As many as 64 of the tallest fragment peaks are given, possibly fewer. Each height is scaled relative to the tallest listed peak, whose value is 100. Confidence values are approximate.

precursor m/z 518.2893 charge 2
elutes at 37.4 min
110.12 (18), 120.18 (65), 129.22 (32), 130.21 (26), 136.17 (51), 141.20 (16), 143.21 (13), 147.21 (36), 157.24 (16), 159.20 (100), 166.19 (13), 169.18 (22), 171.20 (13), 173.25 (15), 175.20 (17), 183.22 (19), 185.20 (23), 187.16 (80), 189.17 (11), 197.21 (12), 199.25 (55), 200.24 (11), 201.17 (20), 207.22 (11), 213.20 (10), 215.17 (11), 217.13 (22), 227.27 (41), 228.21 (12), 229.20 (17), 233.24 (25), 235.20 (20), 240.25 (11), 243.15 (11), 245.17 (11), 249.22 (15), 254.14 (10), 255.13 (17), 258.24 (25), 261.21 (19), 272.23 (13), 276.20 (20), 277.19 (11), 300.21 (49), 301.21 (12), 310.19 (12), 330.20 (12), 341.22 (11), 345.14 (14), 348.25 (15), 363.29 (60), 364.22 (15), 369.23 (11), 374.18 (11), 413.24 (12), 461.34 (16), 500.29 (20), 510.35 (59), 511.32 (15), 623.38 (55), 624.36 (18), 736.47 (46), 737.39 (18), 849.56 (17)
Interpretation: DALLLFSEK
ID confidence: firm
Elemental formula: C48H78N10O15
Mass error: -0.7 ppm
Bond coverage: 7 of 8
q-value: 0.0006
From protein: Heat shock protein 60A (409384, A0A7M7R753)
Protein's organism: Apis mellifera
Termini: one end was not made by the enzyme
Peak assignments:
y1: 147.21
y2: 276.20
y3: 363.29
y4: 510.35
y5: 623.38
y6: 736.47
y7: 849.56
b2: 187.16
b3: 300.21
b4: 413.24
y1-H2O: 129.22
y2-H2O: 258.24
b2-H2O: 169.18
a2: 159.20
a3: 272.23
immonium F: 120.18
y3+i: 364.22
y4+i: 511.32
y5+i: 624.36
y6+i: 737.39

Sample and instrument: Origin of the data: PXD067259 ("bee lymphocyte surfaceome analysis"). The sample was obtained from Apis mellifera. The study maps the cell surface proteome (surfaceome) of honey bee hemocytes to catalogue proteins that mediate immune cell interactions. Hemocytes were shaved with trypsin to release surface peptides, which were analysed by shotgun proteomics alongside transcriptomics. Sample conditions: material: hemocytes; extract: cell-surface tryptic shaving peptides. Proteins were subjected to digestion with trypsin. Spectra were acquired by HCD fragmentation; the instrument was Orbitrap Exploris 240. Fragments were measured at unit resolution, so match them within 0.5 m/z.